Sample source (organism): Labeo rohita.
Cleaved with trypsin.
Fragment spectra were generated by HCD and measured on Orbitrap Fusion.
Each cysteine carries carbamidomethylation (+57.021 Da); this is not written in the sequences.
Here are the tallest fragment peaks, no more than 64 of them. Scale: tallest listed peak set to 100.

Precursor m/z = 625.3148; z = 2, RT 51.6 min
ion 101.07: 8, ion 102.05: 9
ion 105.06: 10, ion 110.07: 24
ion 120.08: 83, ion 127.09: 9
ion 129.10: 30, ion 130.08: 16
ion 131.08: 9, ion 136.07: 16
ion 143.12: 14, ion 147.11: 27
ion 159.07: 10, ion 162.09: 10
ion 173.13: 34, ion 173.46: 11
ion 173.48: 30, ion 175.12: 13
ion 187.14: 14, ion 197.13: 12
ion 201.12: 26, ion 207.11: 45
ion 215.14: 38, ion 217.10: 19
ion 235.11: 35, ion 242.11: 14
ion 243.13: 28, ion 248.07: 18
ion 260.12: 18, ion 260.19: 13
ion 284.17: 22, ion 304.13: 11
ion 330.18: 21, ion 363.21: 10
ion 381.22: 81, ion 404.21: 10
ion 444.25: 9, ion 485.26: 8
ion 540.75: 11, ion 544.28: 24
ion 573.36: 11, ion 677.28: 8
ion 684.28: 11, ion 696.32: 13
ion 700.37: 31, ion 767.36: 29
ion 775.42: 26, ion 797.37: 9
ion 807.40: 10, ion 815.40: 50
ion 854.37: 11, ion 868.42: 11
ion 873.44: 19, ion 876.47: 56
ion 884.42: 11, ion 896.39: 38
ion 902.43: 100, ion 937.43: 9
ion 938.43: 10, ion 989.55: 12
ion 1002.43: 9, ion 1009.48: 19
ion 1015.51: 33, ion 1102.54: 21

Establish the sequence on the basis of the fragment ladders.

At charge 2+, a precursor m/z of 625.3148 gives a neutral mass of 1248.615 Da.

y series, C-terminal end first, starting from the mass of water plus a proton (19.018):
y1 147.11: +128.09 = K
y2 284.17: +137.06 = H
y3 381.22: +97.05 = P
y4 544.28: +163.06 = Y
y? 700.37: +156.09 = a gap that fits R, or G + V (order open)
y? 815.40: +115.03 = tentatively D
y? 902.43: +87.03 = S
y? 1015.51: +113.08 = L/I
y? 1102.54: +87.03 = S
Gap from the last y ion to MH+: 147.08 = F

These steps get as far as FSLS[115.03][156.09]YPHK, leaving the gaps open. Any L could be I.

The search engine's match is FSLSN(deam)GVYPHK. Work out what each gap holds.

115.03 = N(deam) (calculated 115.027)
156.09 = GV (calculated 156.090)
Total: 1248.614 Da calculated, 1248.615 Da from the precursor.

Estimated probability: 0.99
Peak annotations: 110.07 (immonium H); 120.08 (immonium F); 129.10 (y1-H2O); 130.08 (y1-NH3); 136.07 (immonium Y); 147.11 (y1); 173.13 (int(SL-CO)); 201.12 (int(SL)); 207.11 (a2); 217.10 (b2-H2O); 235.11 (b2); 284.17 (y2); 330.18 (b3-H2O); 363.21 (y3-H2O); 381.22 (y3); 544.28 (y4); 700.37 (y6); 815.40 (y7); 884.42 (y8-H2O); 902.43 (y8); 1015.51 (y9); 1102.54 (y10)